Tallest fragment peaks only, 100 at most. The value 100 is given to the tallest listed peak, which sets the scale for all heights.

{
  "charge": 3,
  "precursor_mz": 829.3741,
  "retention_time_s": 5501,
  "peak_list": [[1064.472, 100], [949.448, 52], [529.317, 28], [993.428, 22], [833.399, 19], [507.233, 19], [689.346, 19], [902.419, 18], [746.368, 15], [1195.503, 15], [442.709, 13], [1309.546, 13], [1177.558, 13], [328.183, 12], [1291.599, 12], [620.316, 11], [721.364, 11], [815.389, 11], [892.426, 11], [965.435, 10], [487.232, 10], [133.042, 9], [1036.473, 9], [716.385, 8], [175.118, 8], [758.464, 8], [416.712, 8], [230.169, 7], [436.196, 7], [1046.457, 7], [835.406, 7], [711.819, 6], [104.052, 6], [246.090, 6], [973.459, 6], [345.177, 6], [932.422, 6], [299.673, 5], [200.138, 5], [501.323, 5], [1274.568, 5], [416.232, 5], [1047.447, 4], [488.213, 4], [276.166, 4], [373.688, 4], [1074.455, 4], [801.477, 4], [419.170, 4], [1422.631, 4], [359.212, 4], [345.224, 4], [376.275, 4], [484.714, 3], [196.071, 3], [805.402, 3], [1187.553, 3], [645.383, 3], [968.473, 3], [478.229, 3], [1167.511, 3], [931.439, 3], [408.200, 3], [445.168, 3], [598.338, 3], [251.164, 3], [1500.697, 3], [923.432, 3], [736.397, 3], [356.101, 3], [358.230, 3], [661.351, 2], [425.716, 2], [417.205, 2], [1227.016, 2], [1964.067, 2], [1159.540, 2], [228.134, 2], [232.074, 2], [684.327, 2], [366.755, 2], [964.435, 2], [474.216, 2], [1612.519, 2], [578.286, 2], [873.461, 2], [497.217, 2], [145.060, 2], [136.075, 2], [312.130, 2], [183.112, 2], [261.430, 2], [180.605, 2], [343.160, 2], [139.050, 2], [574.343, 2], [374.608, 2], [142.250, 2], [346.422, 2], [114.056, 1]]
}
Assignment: [+229.1629]-EGIC[+57.0215]GSC[+57.0215]AMNIN[+0.9840]GGNTLAC[+57.0215]TR [high]
PTMs: a TMT 6/10/11-plex tag on the N-terminus, carbamidomethylation on C4, carbamidomethylation on C7, deamidation on N12 and carbamidomethylation on C19
Chemical formula: C94[13C]4H165N30[15N]O36S4
Calculated monoisotopic mass: 2485.1021 Da
Intensity explained: 72%
Residues whose order the peaks leave open: none
Peak annotations: {"104.052": "imm(M)", "133.042": "imm(C(cam))", "145.060": "internal GS", "175.118": "y1", "200.138": "internal NI-28", "228.134": "internal NI", "230.169": "whole tag", "232.074": "internal C[+57.0215]A", "246.090": "internal MN", "276.166": "y2", "343.160": "internal NIN[+0.9840]", "359.212": "b1", "416.232": "b2", "419.170": "y3-17", "436.196": "y3", "501.323": "a3", "507.233": "y4", "529.317": "b3", "620.316": "y5", "661.351": "a4", "689.346": "b4", "711.819": "y13(2+)", "721.364": "y6", "746.368": "b5", "805.402": "a6", "815.389": "b6-18", "833.399": "b6", "835.406": "y7", "892.426": "y8", "931.439": "y9-18", "932.422": "y9-17", "949.448": "y9", "965.435": "a7", "993.428": "b7", "1036.473": "a8", "1046.457": "b8-18", "1047.447": "y10-17", "1064.472": "b8", "1159.540": "y11-18", "1167.511": "a9", "1177.558": "y11", "1195.503": "b9", "1274.568": "y12-17", "1291.599": "y12", "1309.546": "b10", "1422.631": "b11"}

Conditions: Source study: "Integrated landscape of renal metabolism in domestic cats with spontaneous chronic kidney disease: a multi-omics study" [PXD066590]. The sample was sourced from Felis catus. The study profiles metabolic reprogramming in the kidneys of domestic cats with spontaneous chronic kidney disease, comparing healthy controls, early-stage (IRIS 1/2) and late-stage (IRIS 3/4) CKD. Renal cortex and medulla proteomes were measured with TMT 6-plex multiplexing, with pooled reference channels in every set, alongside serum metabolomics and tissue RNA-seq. Experimental condition: material: kidney cortex. The digest was prepared with trypsin. The mass spectrometer used for acquisition was Orbitrap Fusion Lumos.